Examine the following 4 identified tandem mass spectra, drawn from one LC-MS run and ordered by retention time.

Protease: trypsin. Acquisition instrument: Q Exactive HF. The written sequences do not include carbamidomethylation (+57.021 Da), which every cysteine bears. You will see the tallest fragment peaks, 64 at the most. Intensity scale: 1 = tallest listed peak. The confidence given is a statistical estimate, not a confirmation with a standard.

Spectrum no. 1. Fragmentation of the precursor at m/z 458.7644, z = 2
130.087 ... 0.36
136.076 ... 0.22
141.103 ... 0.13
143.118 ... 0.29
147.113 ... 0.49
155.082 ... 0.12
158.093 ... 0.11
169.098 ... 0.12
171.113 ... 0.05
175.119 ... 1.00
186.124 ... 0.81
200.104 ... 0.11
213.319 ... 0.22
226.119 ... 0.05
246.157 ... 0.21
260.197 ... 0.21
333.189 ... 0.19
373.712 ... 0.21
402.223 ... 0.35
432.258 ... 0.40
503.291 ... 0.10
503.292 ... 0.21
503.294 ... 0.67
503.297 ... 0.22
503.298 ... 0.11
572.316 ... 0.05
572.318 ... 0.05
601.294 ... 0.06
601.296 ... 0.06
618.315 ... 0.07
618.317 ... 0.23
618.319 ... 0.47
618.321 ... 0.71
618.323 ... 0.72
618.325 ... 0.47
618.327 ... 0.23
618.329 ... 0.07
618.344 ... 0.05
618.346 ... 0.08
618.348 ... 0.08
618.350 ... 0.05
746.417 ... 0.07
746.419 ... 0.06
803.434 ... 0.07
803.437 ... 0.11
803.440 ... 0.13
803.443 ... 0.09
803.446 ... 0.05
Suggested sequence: LGKDAVSAR, probability 99%
Formula: C38H69N13O13; Precursor mass error: +0.5 ppm; Explained intensity: 48%; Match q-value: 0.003
Assigned peaks: 175.119 [y1] | 186.124 [GK internal] | 618.321 [y6] | 503.294 [y5] | 432.258 [y4] | 402.223 [y8 2+] | 143.118 [a2] | 373.712 [y7 2+] | 246.157 [y2] | 333.189 [y3] | 158.093 [y1-NH3] | 803.437 [y8] | 746.417 [y7] | 601.294 [y6-NH3] | 171.113 [b2]

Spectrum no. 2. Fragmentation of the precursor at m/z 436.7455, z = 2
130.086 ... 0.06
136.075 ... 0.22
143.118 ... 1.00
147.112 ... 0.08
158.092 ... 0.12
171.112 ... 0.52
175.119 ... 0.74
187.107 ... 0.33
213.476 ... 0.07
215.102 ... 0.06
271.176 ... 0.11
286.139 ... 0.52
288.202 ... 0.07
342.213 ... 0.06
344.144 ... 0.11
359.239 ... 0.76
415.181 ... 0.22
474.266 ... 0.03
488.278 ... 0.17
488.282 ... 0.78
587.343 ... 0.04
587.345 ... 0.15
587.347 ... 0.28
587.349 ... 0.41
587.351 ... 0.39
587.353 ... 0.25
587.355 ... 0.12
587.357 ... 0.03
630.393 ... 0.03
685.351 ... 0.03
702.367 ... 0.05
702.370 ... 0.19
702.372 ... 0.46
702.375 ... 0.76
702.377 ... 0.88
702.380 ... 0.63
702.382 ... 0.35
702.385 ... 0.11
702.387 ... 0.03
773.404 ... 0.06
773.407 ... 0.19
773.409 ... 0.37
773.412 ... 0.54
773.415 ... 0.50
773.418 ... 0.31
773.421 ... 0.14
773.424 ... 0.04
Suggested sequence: VADIDAIR, probability 99%
Formula: C37H65N11O13; Precursor mass error: +0.1 ppm; Explained intensity: 45%; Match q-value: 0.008
Assigned peaks: 143.118 [a2] | 702.377 [y6] | 359.239 [y3] | 175.119 [y1] | 171.112 [b2] | 286.139 [b3] | 773.415 [y7] | 587.351 [y5] | 415.181 [ADID internal] | 158.092 [y1-NH3] | 344.144 [DID internal] | 271.176 [y2-NH3] | 288.202 [y2] | 342.213 [y3-NH3] | 685.351 [y6-NH3] | 474.266 [y4]

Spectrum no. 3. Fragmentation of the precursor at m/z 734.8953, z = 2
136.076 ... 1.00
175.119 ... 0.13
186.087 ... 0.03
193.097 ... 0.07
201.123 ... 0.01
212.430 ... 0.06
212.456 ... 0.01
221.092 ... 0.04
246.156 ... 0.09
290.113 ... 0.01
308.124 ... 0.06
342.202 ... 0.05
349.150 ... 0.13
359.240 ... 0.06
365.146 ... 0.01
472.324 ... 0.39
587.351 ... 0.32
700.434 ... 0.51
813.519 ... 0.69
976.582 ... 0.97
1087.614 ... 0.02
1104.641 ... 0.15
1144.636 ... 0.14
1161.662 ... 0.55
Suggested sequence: SGYGQYLLGLLER, probability 99%
Formula: C67H105N17O20; Precursor mass error: +2.6 ppm; Explained intensity: 88%; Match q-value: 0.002
Assigned peaks: 136.076 [immonium Y] | 976.582 [y8] | 813.519 [y7] | 1161.662 [y10] | 700.434 [y6] | 587.351 [y5] | 1104.641 [y9] | 1144.636 [y10-NH3] | 349.150 [YGQ internal] | 175.119 [y1] | 193.097 [GY-CO internal] | 308.124 [b3] | 221.092 [GY internal] | 186.087 [GQ internal] | 1087.614 [y9-NH3] | 365.146 [b4] | 290.113 [b3-H2O]

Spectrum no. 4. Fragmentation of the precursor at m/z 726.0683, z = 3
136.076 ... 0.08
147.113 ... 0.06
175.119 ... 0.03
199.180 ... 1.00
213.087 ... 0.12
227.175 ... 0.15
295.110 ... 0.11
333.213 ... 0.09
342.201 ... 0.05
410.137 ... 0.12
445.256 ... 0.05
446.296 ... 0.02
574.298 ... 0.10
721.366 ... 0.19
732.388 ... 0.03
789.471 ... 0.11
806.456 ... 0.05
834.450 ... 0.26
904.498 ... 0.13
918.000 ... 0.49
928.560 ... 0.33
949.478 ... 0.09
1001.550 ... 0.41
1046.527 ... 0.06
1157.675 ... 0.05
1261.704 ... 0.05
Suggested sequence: LIDPPLHEFLPDITELSVK, probability 99%
Formula: C102H162N22O30; Precursor mass error: +0.2 ppm; Explained intensity: 72%; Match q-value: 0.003
Assigned peaks: 199.180 [a2] | 918.000 [y16 2+] | 1001.550 [y9] | 721.366 [PPLHEF internal] | 227.175 [b2] | 904.498 [y8] | 213.087 [DP internal] | 789.471 [y7] | 574.298 [PPLHE internal] | 333.213 [y3] | 147.113 [y1] | 1261.704 [y11] | 445.256 [PPLH internal] | 342.201 [b3] | 446.296 [y4]